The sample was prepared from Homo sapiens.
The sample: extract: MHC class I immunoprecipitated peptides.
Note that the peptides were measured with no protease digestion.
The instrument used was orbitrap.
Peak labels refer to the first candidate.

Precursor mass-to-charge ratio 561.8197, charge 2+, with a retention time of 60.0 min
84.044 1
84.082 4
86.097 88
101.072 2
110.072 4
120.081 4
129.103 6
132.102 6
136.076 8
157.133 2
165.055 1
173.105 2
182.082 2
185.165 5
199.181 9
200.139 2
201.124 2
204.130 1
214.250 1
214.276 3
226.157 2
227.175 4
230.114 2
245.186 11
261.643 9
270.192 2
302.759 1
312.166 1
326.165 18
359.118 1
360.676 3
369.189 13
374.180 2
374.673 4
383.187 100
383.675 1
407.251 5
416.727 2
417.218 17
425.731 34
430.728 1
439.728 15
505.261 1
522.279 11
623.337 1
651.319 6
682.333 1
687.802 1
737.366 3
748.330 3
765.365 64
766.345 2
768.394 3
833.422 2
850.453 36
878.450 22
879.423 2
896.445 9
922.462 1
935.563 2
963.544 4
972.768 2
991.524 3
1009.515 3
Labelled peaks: {"y1": 132.102, "y2": 245.186, "b2": 270.192, "b3": 407.251, "b4": 522.279, "b4^2+": 261.643, "b5": 651.319, "b5^2+": 326.165, "b6": 765.365, "b6^2+": 383.187, "b7": 878.450, "b7^2+": 439.728, "b8": 991.524, "y2-H2O": 227.175, "b6-H2O^2+": 374.180, "b6-NH3^2+": 374.673, "b7-H2O^2+": 430.728, "a6": 737.366, "a7": 850.453, "a8": 963.544, "DEN internal": 359.118, "imm E-H2O": 84.044, "imm L/I": 86.097, "imm H": 110.072}
Leading candidate: RLHDENILL
Estimated confidence: 99%
Mods: none; Formula: C49H83N15O15; Calculated mass: 1121.6193 Da; Error: +4.9 ppm; Intensity explained: 72%; Backbone bonds with an ion: 7 of 8; Protein: Protein fantom (RPGRIP1L, Q68CZ1); Position in protein: 56-64; Observed mass: 1121.625 Da